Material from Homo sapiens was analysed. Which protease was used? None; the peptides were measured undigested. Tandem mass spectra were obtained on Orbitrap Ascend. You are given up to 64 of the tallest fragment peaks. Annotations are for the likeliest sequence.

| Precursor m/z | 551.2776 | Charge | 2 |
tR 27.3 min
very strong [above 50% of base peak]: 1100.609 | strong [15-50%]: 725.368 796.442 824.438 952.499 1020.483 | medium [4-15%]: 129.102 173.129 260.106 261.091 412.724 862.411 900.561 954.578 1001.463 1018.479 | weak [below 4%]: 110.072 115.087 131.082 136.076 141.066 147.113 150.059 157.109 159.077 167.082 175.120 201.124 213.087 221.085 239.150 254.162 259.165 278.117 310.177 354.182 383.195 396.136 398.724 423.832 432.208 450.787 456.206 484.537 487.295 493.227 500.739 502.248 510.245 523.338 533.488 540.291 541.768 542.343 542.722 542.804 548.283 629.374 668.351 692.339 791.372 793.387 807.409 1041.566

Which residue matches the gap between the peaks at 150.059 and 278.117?
The step is 128.058; glutamine (Q) has residue mass 128.059 and matches it.

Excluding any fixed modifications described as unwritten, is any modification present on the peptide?
No modification to report.

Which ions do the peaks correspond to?
150.059 = y1, 278.117 = y2, 254.162 = b2, 540.291 = b5, 668.351 = b6, 725.368 = b7, 824.438 = b8, 412.724 = b8²⁺, 952.499 = b9, 260.106 = y2-H2O, 261.091 = y2-NH3, 354.182 = b7-H2O²⁺, 807.409 = b8-NH3, 796.442 = a8

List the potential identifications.
RPASQQGVQM (prob. 99%)

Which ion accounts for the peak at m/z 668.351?
Peak m/z 668.351 -> b6: the first 6 residues (RPASQQ), charge 1+.

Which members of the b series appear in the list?
b2, b5, b6, b7, b8 and b9.

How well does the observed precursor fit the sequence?
The calculated m/z comes out at 551.2771, for an error of +0.9 ppm.

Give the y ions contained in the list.
y1 and y2.